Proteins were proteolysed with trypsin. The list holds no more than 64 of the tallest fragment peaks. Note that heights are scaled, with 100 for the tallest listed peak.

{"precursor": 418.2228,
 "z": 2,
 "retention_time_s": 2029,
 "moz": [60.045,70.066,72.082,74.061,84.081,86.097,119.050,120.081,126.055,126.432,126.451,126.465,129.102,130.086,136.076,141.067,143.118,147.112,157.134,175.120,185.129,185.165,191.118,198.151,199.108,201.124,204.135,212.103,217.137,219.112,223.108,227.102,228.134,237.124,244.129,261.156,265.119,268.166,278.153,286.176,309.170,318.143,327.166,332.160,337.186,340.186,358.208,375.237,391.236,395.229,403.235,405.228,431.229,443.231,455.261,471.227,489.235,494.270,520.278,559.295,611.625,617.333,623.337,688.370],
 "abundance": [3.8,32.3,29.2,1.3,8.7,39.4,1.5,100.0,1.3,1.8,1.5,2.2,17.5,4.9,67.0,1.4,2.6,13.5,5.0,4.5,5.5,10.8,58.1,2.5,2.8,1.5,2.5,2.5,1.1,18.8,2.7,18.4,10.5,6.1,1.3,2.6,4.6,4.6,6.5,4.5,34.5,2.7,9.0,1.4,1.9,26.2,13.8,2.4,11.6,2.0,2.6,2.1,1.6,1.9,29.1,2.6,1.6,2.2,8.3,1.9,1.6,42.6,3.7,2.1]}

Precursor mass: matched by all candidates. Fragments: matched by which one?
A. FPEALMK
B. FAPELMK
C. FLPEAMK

(B)
Series b and y, matched ions: 4 for A, 8 for B and 5 for C.

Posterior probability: 99%
Peak labels: 70.07 imm. P | 84.08 imm. K-NH3 | 86.10 imm. L/I | 120.08 imm. F | 129.10 y1-H2O | 130.09 y1-NH3 | 147.11 y1 | 191.12 a2 | 199.11 int PE-CO | 219.11 b2 | 227.10 int PE | 278.15 y2 | 309.17 y5^2 | 340.19 int PEL | 391.24 y3 | 471.23 int PELM | 520.28 y4 | 617.33 y5 | 688.37 y6